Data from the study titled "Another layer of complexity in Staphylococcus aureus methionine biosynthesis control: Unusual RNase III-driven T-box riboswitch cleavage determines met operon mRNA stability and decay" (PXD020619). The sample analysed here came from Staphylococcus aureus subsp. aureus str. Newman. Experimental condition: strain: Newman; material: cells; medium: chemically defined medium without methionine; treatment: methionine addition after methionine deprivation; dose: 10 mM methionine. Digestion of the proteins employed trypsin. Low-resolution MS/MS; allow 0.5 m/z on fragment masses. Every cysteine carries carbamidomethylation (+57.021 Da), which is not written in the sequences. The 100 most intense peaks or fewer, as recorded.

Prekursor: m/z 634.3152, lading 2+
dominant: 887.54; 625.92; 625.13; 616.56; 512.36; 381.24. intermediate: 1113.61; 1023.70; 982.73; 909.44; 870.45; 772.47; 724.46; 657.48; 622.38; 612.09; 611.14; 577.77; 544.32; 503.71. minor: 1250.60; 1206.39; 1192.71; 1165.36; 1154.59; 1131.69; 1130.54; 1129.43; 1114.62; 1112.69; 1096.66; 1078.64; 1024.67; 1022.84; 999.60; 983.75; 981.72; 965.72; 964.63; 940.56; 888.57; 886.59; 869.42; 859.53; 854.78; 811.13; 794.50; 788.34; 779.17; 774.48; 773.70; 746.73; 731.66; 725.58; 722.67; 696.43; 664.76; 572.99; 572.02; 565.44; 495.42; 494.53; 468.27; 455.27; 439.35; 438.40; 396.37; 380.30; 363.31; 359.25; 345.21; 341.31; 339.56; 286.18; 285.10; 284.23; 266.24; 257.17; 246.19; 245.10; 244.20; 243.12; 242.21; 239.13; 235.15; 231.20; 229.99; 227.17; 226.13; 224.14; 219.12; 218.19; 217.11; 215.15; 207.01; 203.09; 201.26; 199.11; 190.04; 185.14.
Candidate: LMNHDLYPEK(+8), probability 99%
Modifications: a heavy SILAC label on K10 | Cleavages seen: 9 of 9 | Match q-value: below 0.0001 | Neutral mass: 1266.616 Da
Assigned peaks: 284.23 (y2), 381.24 (y3), 544.32 (y4), 657.48 (y5), 772.47 (y6), 909.44 (y7), 455.27 (y7²⁺), 1023.70 (y8), 512.36 (y8²⁺), 1154.59 (y9), 577.77 (y9²⁺), 245.10 (b2), 359.25 (b3), 724.46 (b6), 887.54 (b7), 1113.61 (b9), 266.24 (y2-H2O), 363.31 (y3-H2O), 227.17 (b2-H2O), 341.31 (b3-H2O), 869.42 (b7-H2O), 870.45 (b7-NH3), 1096.66 (b9-NH3), 468.27 (a4), 696.43 (a6), 859.53 (a7), 625.13 (precursor-H2O²⁺), 725.58 (b6 iso1), 888.57 (b7 iso1), 1024.67 (y8 iso1), 1114.62 (b9 iso1)